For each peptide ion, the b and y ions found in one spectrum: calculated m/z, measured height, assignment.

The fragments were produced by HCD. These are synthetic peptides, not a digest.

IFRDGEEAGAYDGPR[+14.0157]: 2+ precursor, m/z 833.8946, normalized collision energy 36
#1 189.1346, 17 [y1]
#2 261.1598, 2 [b2]
#3 343.2088, 100 [y3]
#4 417.2609, 4 [b3]
#5 532.2878, 10 [b4]
#6 718.3519, 8 [b6]
#7 749.3577, 3 [y7]
#8 820.3948, 7 [y8]
#9 847.3945, 7 [b7]
#10 949.4374, 3 [y9]
#11 975.4531, 3 [b9]
#12 1046.4901, 3 [b10]
#13 1135.5015, 9 [y11]
#14 1209.5535, 2 [b11]
#15 1250.5284, 8 [y12]
#16 1324.5804, 56 [b12]
#17 1381.6019, 3 [b13]

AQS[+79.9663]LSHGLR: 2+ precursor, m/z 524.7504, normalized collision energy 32
#1 175.1190, 24 [y1]
#2 200.1030, 41 [b2]
#3 241.6453, 8 [y4^2+]
#4 285.1613, 7 [y5^2+]
#5 288.2030, 6 [y2]
#6 341.7034, 4 [y6^2+]
#7 345.2245, 43 [y3]
#8 367.1013, 9 [b3]
#9 425.2025, 11 [y7^2+]
#10 482.2834, 50 [y4]
#11 489.2318, 3 [y8^2+]
#12 569.3154, 100 [y5]
#13 682.3995, 94 [y6]
#14 849.3978, 30 [y7]
#15 874.3818, 2 [b8]

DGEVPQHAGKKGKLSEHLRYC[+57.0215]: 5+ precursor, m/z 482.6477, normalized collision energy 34
#1 173.0557, 54 [b2]
#2 179.0485, 62 [y1]
#3 250.1235, 1 [y5^3+]
#4 302.0983, 56 [b3]
#5 306.1521, 2 [y4^2+]
#6 342.1118, 9 [y2]
#7 374.6816, 37 [y5^2+]
#8 401.1667, 4 [b4]
#9 439.2029, 3 [y6^2+]
#10 464.2469, 14 [y11^3+]
#11 482.7189, 12 [y7^2+]
#12 498.2195, 27 [b5]
#13 506.9452, 5 [y12^3+]
#14 525.9523, 11 [y13^3+]
#15 539.2609, 15 [y8^2+]
#16 549.6313, 30 [y14^3+]
#17 595.3177, 100 [y15^3+]
#18 603.3084, 9 [y9^2+]
#19 611.2970, 45 [y4]
#20 631.8192, 34 [y10^2+]
#21 638.0060, 15 [b18^3+]
#22 670.3548, 85 [y17^3+]
#23 695.8666, 18 [y11^2+]
#24 703.3776, 5 [y18^3+]
#25 748.3559, 16 [y5]
#26 759.9141, 2 [y12^2+]
#27 788.4249, 17 [y13^2+]
#28 823.9434, 20 [y14^2+]
#29 877.3985, 4 [y6]
#30 892.4728, 19 [y15^2+]
#31 956.5021, 1 [y16^2+]
#32 964.4305, 15 [y7]
#33 1077.5146, 6 [y8]
#34 1262.6310, 2 [y10]

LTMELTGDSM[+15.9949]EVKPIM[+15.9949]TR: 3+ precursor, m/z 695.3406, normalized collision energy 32
#1 175.1190, 18 [y1]
#2 215.1390, 65 [b2]
#3 346.1795, 5 [b3]
#4 381.2206, 4 [y6^2+]
#5 423.2020, 7 [y3]
#6 475.2221, 23 [b4]
#7 568.7938, 4 [y9^2+]
#8 588.3062, 4 [b5]
#9 612.3098, 40 [y10^2+]
#10 633.3389, 94 [y5]
#11 669.8232, 11 [y11^2+]
#12 689.3538, 20 [b6]
#13 698.3340, 60 [y12^2+]
#14 748.8578, 100 [y13^2+]
#15 761.4338, 41 [y6]
#16 805.3998, 80 [y14^2+]
#17 860.5023, 16 [y7]
#18 861.4022, 16 [b8]
#19 869.9211, 35 [y15^2+]
#20 935.4414, 36 [y16^2+]
#21 985.9652, 10 [y17^2+]
#22 989.5448, 13 [y8]
#23 1223.6123, 5 [y10]
#24 1338.6392, 4 [y11]
#25 1395.6606, 6 [y12]
#26 1496.7084, 4 [y13]

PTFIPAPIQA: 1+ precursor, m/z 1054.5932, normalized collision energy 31
#1 199.1077, 13 [b2]
#2 218.1135, 30 [y2]
#3 346.1761, 84 [b3]
#4 428.2504, 100 [y4]
#5 459.2602, 28 [b4]
#6 499.2875, 11 [y5]
#7 556.3130, 15 [b5]
#8 596.3402, 97 [y6]
#9 627.3501, 13 [b6]
#10 709.4243, 14 [y7]

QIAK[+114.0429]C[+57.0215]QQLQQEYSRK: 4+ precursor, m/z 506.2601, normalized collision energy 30
#1 147.1128, 20 [y1]
#2 242.1499, 28 [b2]
#3 277.1583, 18 [y4^2+]
#4 358.1814, 8 [b5^2+]
#5 390.2459, 31 [y3]
#6 422.2107, 9 [b6^2+]
#7 469.7382, 37 [y7^2+]
#8 489.9052, 7 [y11^3+]
#9 526.2802, 100 [y8^2+]
#10 553.3093, 78 [y4]
#11 570.6178, 15 [y12^3+]
#12 590.3094, 65 [y9^2+]
#13 594.2968, 38 [y13^3+]
#14 654.3387, 30 [y10^2+]
#15 682.3519, 73 [y5]
#16 715.3556, 14 [b5]
#17 734.3541, 56 [y11^2+]
#18 735.3619, 15 [b11^2+]
#19 810.4105, 81 [y6]
#20 843.4141, 9 [b6]
#21 860.4096, 42 [b13^2+]
#22 938.4690, 23 [y7]
#23 1051.5531, 8 [y8]

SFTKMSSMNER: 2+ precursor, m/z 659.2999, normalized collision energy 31
#1 175.1190, 9 [y1]
#2 235.1077, 26 [b2]
#3 336.1554, 9 [b3]
#4 418.2045, 5 [y3]
#5 464.2504, 3 [b4]
#6 491.7259, 21 [y8^2+]
#7 542.2497, 29 [y9^2+]
#8 549.2449, 5 [y4]
#9 595.2908, 11 [b5]
#10 615.7839, 5 [y10^2+]
#11 636.2770, 18 [y5]
#12 682.3229, 3 [b6]
#13 723.3090, 68 [y6]
#14 854.3495, 100 [y7]
#15 982.4445, 27 [y8]
#16 1083.4922, 24 [y9]